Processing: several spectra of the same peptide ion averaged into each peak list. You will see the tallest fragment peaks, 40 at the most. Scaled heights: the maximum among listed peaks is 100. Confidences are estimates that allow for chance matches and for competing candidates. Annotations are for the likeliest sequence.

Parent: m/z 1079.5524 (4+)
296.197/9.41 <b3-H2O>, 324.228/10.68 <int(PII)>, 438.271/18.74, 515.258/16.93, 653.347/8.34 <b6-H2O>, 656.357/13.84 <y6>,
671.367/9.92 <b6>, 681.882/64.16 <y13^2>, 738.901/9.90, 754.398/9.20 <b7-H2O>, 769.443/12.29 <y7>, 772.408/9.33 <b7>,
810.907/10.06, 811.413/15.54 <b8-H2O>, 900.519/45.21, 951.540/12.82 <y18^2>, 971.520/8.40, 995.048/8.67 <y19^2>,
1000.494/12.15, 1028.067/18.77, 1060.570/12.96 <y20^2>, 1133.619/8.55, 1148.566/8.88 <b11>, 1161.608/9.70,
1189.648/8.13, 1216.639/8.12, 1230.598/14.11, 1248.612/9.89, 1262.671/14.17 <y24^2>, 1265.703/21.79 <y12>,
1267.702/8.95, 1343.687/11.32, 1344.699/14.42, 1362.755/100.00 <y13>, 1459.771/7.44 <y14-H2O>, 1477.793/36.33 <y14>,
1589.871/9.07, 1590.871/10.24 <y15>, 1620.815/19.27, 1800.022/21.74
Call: LTVEDLTGGN[+0.9840]FTITN[+0.9840]GGVFGSLMSTPIIN[+0.9840]PPQSAILGMHAIK
Conf.: fairly high
Modified residues: deamidation on N10, deamidation on N15 and deamidation on N29
Bond coverage: 13 of 41
Stretches of unproven order: L1-L6, G8-F11, T12-V18, F19-L22, T25-I27, P31-I35, G37-K42

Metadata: The biological material was derived from Escherichia coli. Fragmentation: HCD.